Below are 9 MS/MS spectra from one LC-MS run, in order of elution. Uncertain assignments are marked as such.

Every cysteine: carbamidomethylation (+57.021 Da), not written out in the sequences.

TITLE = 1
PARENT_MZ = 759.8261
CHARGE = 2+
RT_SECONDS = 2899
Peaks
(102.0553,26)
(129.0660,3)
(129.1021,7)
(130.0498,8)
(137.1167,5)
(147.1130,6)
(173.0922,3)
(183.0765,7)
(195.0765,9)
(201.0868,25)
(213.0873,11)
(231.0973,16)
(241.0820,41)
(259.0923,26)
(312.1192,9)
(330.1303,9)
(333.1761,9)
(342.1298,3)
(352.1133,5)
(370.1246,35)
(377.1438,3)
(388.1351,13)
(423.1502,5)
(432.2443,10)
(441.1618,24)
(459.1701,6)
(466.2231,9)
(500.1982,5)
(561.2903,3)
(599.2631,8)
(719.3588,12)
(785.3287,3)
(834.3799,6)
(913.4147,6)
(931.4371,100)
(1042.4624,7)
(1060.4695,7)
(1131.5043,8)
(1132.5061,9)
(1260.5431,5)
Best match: EEQ[+0.9840]AEPDGTEVADK - confident
Molecular formula: C61H95N15O30
Interpreted peaks: 102.0553 (a1), 129.1021 (y1-H2O), 147.1130 (y1), 173.0922 (internal Q[+0.9840]A-CO), 201.0868 (internal Q[+0.9840]A), 213.0873 (internal PD), 231.0973 (a2), 241.0820 (b2-H2O), 259.0923 (b2), 312.1192 (internal EQ[+0.9840]A-H2O), 330.1303 (internal EQ[+0.9840]A), 333.1761 (y3), 342.1298 (internal EPD), 370.1246 (b3-H2O), 388.1351 (b3), 432.2443 (y4), 441.1618 (b4-H2O), 459.1701 (b4), 466.2231 (y9++), 500.1982 (internal PDGTE), 561.2903 (y5), 599.2631 (internal PDGTEV), 719.3588 (y7), 834.3799 (y8), 913.4147 (y9-H2O), 931.4371 (y9), 1042.4624 (y10-H2O), 1060.4695 (y10), 1131.5043 (y11), 1132.5061 (y11 13C), 1260.5431 (y12)

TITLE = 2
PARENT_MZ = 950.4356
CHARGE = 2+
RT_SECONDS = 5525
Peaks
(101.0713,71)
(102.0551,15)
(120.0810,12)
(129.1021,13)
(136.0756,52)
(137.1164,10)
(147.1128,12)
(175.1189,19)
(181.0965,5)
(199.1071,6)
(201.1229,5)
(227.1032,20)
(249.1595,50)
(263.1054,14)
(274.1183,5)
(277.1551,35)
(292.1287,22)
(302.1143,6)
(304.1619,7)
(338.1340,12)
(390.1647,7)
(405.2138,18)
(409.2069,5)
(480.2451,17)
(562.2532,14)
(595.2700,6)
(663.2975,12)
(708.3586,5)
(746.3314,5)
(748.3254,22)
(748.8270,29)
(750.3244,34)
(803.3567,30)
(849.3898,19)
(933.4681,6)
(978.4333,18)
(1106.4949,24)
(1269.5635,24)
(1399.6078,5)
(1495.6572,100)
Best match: LYQPEYQEVSTEEQ[+0.9840]R - confident
Molecular formula: C82H122N20O32
Interpreted peaks: 101.0713 (imm Q), 102.0551 (imm E), 136.0756 (imm Y), 175.1189 (y1), 199.1071 (internal PE-CO), 227.1032 (internal PE), 249.1595 (a2), 277.1551 (b2), 292.1287 (internal YQ), 304.1619 (y2), 390.1647 (internal PEY), 405.2138 (b3), 562.2532 (y4), 663.2975 (y5), 746.3314 (internal PEYQEV), 748.3254 (y12++), 748.8270 (y12++ 13C), 750.3244 (y6), 803.3567 (y13-H2O++), 849.3898 (y7), 978.4333 (y8), 1106.4949 (y9), 1269.5635 (y10), 1495.6572 (y12)

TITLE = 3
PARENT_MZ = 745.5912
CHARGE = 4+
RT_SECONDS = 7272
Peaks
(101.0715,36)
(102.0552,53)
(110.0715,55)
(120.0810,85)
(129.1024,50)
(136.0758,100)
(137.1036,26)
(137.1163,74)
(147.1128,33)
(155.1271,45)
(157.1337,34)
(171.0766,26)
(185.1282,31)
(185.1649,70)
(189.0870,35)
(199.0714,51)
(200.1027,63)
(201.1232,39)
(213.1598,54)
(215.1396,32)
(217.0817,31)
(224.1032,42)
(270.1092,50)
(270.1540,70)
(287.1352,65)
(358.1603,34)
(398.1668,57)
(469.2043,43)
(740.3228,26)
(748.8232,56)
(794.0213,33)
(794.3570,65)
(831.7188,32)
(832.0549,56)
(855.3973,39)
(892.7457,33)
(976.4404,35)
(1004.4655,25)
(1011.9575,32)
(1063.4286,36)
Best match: ESAQAIEDLAGFKDPAAGHTEESM[+15.9949]TDDK - probable
Molecular formula: C123H191N33O51S
Interpreted peaks: 101.0715 (imm Q), 102.0552 (a1), 110.0715 (imm H), 120.0810 (imm F), 129.1024 (y1-H2O), 147.1128 (y1), 189.0870 (y3++), 199.0714 (b2-H2O), 217.0817 (b2), 270.1092 (b3-H2O), 398.1668 (b4-H2O), 469.2043 (b5-H2O), 794.0213 (y22+++), 794.3570 (y22+++ 13C), 831.7188 (y23+++), 832.0549 (y23+++ 13C), 855.3973 (y24+++), 976.4404 (y18++), 1011.9575 (y19++)

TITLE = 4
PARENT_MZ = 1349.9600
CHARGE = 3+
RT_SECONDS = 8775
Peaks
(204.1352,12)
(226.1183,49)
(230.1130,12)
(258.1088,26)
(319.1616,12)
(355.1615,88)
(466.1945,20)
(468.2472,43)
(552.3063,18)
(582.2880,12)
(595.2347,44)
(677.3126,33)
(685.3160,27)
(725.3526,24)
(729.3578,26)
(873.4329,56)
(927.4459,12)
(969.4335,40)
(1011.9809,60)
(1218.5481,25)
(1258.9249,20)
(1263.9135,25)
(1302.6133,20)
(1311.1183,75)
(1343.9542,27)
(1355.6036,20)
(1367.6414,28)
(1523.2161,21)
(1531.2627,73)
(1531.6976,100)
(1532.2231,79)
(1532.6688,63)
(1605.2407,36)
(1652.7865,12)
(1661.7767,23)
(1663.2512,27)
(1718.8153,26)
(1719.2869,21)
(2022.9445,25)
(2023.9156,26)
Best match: QEPQEINFPDDLPGSNTAAPVQETLHGCQPVTQEDGK at M+1 - possible or QEPQEIN[+0.9840]FPDDLPGSNTAAPVQETLHGCQPVTQEDGK - unlikely or QEPQEINFPDDLPGSN[+0.9840]TAAPVQETLHGCQPVTQEDGK - unlikely
Interpreted peaks (first sequence): 204.1352 (y2), 226.1183 (internal PQ), 230.1130 (a2), 258.1088 (b2), 319.1616 (y3), 355.1615 (b3), 466.1945 (b4-NH3), 468.2472 (internal PQEI), 582.2880 (internal PQEIN), 595.2347 (b5-NH3), 677.3126 (y6), 725.3526 (b6), 729.3578 (internal PQEINF), 873.4329 (y8), 969.4335 (b8-NH3), 1011.9809 (y18++), 1218.5481 (y11), 1302.6133 (y25-NH3++), 1311.1183 (y25++), 1343.9542 (parent-NH3+++), 1355.6036 (y12), 1661.7767 (y31++), 2022.9445 (y18)

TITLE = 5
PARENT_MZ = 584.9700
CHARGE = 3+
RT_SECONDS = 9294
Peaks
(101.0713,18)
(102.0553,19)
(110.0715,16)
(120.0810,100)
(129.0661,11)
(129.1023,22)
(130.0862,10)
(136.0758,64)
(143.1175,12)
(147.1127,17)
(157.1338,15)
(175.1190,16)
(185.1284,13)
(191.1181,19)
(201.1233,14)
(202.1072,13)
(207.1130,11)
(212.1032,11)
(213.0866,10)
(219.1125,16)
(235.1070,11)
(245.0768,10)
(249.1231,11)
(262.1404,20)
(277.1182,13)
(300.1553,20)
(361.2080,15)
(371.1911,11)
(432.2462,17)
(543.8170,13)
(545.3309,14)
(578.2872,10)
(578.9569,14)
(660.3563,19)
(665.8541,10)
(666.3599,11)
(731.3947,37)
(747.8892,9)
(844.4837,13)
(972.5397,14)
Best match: FASFEAQGALAN[+0.9840]IAVDK - confident
Molecular formula: C79H121N19O26
Interpreted peaks: 101.0713 (imm Q), 102.0553 (imm E), 120.0810 (imm F), 129.0661 (internal GA), 129.1023 (y1-H2O), 130.0862 (y1-NH3), 147.1127 (y1), 157.1338 (internal AL-CO), 185.1284 (internal AL), 191.1181 (a2), 207.1130 (internal SF-CO), 219.1125 (b2), 235.1070 (internal SF), 249.1231 (internal FE-CO), 262.1404 (y2), 277.1182 (internal FE), 300.1553 (internal LAN[+0.9840]), 361.2080 (y3), 371.1911 (internal ALAN[+0.9840]), 432.2462 (y4), 545.3309 (y5), 578.9569 (parent-H2O+++), 660.3563 (y6), 731.3947 (y7), 844.4837 (y8), 972.5397 (y10)

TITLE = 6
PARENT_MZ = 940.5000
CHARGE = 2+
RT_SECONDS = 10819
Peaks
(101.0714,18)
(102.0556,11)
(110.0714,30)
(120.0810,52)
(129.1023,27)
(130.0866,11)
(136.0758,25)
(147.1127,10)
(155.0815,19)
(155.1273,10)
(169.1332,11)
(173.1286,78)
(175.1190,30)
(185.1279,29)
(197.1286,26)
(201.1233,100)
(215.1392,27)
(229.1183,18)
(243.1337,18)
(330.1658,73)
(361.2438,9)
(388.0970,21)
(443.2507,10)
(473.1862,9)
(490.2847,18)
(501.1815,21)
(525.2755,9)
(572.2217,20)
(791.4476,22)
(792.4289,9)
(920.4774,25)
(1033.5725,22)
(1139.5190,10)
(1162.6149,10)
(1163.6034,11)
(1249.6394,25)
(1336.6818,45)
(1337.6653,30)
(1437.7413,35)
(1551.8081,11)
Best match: TVQ[+0.9840]LTSSELESTLETLK - probable
Molecular formula: C80H138N18O33
Interpreted peaks: 102.0556 (imm E), 129.1023 (y1-H2O), 130.0866 (y1-NH3), 147.1127 (y1), 173.1286 (a2), 197.1286 (internal LT-H2O), 201.1233 (b2), 215.1392 (internal LT), 229.1183 (internal VQ[+0.9840]), 243.1337 (internal Q[+0.9840]L), 330.1658 (b3), 361.2438 (y3), 443.2507 (b4), 490.2847 (y4), 791.4476 (y7), 920.4774 (y8), 1033.5725 (y9), 1162.6149 (y10), 1249.6394 (y11), 1336.6818 (y12), 1437.7413 (y13)

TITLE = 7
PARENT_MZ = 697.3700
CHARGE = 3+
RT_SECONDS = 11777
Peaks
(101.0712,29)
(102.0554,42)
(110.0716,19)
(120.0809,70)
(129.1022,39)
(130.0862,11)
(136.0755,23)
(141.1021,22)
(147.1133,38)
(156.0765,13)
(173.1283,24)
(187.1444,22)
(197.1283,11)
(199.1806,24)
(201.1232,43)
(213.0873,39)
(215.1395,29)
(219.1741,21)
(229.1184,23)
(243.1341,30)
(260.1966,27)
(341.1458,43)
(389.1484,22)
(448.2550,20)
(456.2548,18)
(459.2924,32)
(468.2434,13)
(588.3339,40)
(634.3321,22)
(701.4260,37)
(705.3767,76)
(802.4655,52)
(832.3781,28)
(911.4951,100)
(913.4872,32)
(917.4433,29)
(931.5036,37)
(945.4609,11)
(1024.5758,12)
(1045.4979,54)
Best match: WPGPPVAPDQLETLEAQLK at M+1 - probable
Molecular formula: C96H149N23O29
Interpreted peaks: 101.0712 (imm Q), 102.0554 (imm E), 129.1022 (y1-H2O), 130.0862 (y1-NH3), 147.1133 (y1), 260.1966 (y2), 341.1458 (internal PDQ), 448.2550 (internal PGPPV), 459.2924 (y4), 588.3339 (y5), 634.3321 (b6), 701.4260 (y6), 705.3767 (b7), 802.4655 (y7), 913.4872 (y8-H2O), 917.4433 (b9), 931.5036 (y8), 1045.4979 (b10)

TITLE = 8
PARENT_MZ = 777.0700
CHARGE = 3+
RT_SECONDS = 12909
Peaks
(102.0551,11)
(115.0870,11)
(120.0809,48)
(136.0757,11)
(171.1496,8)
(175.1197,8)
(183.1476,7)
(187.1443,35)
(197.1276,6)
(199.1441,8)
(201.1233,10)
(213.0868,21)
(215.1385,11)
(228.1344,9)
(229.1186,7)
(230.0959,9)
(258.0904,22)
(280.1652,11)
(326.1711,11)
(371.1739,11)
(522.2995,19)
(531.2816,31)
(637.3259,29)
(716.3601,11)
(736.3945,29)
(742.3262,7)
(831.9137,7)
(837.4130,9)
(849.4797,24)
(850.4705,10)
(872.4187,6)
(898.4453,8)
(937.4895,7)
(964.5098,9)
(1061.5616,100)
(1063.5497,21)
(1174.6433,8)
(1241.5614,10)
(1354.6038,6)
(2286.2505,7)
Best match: TINSAGLGPSPCLPDLVDFVTR - probable
Molecular formula: C102H165N27O33S
Interpreted peaks: 120.0809 (imm F), 175.1197 (y1), 187.1443 (a2), 197.1276 (b2-H2O), 201.1233 (internal VT), 213.0868 (internal PD), 215.1385 (b2), 228.1344 (internal IN), 229.1186 (internal DL), 230.0959 (internal PC-CO), 258.0904 (internal PC), 326.1711 (internal LPD), 371.1739 (internal PCL), 522.2995 (y4), 531.2816 (y9++), 637.3259 (y5), 716.3601 (y12++), 736.3945 (y6), 849.4797 (y7), 898.4453 (b10), 964.5098 (y8), 1061.5616 (y9), 1174.6433 (y10)

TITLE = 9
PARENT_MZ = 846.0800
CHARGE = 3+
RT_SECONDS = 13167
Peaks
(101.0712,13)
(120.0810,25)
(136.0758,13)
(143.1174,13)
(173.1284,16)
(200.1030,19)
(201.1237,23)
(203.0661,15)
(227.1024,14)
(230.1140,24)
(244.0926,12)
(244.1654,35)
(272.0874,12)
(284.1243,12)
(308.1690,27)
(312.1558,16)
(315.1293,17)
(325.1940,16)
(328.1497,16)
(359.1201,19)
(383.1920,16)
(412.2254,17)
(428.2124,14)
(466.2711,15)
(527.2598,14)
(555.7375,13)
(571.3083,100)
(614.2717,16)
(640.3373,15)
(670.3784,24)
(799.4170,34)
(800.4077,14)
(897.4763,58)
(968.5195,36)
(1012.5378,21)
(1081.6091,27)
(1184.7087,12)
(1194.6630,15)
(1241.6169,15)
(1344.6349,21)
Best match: DSSSMMQTLLTVTQNVEVPETPK at M+1 - likely or DSSSMMQ[+0.9840]TLLTVTQNVEVPETPK - unlikely
Interpreted peaks (first sequence): 101.0712 (imm Q), 203.0661 (b2), 244.1654 (y2), 272.0874 (b3-H2O), 328.1497 (internal PET), 359.1201 (b4-H2O), 571.3083 (y5), 670.3784 (y6), 799.4170 (y7), 1012.5378 (y9), 1241.6169 (y11)

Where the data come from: The sample under study is from Homo sapiens. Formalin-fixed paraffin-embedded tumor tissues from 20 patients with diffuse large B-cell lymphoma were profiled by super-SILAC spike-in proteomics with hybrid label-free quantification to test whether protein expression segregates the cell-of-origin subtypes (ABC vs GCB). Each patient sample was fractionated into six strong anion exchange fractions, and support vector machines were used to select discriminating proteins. enzyme=trypsin. Fragmentation by HCD.